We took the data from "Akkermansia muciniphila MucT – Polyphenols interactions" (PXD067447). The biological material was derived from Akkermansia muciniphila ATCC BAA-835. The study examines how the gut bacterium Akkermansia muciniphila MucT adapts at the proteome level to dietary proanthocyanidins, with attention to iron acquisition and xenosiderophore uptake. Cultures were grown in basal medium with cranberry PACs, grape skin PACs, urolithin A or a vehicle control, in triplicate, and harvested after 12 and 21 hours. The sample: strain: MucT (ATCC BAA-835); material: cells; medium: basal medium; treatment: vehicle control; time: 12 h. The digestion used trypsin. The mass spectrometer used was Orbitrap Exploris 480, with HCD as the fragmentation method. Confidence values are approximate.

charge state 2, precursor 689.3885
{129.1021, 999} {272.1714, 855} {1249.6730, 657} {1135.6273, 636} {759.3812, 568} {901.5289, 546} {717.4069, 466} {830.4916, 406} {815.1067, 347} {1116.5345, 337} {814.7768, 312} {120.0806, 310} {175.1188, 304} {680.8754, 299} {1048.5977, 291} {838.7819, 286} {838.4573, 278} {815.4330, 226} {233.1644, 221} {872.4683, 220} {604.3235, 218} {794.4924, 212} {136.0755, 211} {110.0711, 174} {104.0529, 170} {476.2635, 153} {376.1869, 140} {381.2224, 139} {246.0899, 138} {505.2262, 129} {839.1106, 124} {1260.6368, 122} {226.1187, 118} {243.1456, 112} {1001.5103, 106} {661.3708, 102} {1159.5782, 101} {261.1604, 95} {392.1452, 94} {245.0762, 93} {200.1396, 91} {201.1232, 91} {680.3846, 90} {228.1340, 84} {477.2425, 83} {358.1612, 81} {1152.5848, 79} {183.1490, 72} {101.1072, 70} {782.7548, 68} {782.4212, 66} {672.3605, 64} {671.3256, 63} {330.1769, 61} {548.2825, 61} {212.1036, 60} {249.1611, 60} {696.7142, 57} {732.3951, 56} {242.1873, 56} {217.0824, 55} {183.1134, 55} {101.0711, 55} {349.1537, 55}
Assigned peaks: 175.12 is y1+, 476.26 is y4+, 604.32 is y5+, 717.41 is y6+, 830.49 is y7+, 901.53 is y8+, 1048.60 is y9+, 1135.63 is y10+, 1249.67 is y11+, 243.15 is b2+, 330.18 is b3+, 477.24 is b4+, 548.28 is b5+, 661.37 is b6+, 226.12 is b2-NH3+, 101.11 is a1+, 680.38 is precursor-H2O++, 680.88 is precursor-NH3++, 349.15 is internal-NSF, 101.07 is immonium Q, 104.05 is immonium M, 120.08 is immonium F
Leading candidate: KNSFAILQGLMR (0.99)
Modifications: none; Monoisotopic mass: 1376.7598 Da; Intensity explained: 41%; Source protein: Non-specific serine/threonine protein kinase (Amuc_1769, B2UMN1); Neutral mass: 1376.762 Da; Order taken from the database: G9-M11
Likely interfering peptide: LFDEIAPLCAER [z=2] - 261.16 is b2+, 376.19 is b3+, 505.23 is b4+, 759.38 is y7+, 872.47 is y8+, 1001.51 is y9+, 1116.53 is y10+